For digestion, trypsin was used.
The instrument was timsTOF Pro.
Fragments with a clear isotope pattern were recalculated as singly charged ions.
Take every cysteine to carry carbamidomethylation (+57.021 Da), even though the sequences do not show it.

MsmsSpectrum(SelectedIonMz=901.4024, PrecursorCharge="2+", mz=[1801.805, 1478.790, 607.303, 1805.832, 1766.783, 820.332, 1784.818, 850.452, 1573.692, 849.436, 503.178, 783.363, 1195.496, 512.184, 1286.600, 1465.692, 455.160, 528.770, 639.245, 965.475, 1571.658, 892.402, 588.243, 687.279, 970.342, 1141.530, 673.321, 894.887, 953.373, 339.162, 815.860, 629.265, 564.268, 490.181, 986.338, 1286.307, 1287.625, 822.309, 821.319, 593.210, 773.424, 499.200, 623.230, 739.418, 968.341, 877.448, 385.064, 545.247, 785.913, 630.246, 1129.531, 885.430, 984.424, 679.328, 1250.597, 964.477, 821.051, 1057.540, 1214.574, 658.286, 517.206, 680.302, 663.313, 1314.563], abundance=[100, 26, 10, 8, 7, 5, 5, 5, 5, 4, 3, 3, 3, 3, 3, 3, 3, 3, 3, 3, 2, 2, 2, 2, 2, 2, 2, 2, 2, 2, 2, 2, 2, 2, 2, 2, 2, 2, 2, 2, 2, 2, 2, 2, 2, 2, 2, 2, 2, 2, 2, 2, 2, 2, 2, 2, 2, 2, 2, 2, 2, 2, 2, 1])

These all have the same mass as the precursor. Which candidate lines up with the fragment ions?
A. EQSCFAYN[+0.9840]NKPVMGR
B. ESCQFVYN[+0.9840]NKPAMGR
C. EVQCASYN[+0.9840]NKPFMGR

Select C (EVQCASYN[+0.9840]NKPFMGR). Matching b and y ions: 0 for A, 1 for B and 10 for C.

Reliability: high
Explained peaks: y5 at 607.30, y7 at 849.44, y8 at 964.48, y9++ at 564.27, y10 at 1214.57, y13 at 1573.69, b4 at 517.21, b5 at 588.24, b8 at 953.37, b10 at 1195.50, b3-H2O at 339.16, b4-H2O at 499.20, b7-H2O at 820.33, b7-NH3 at 821.32, precursor-H2O++ at 892.40, precursor at 1801.81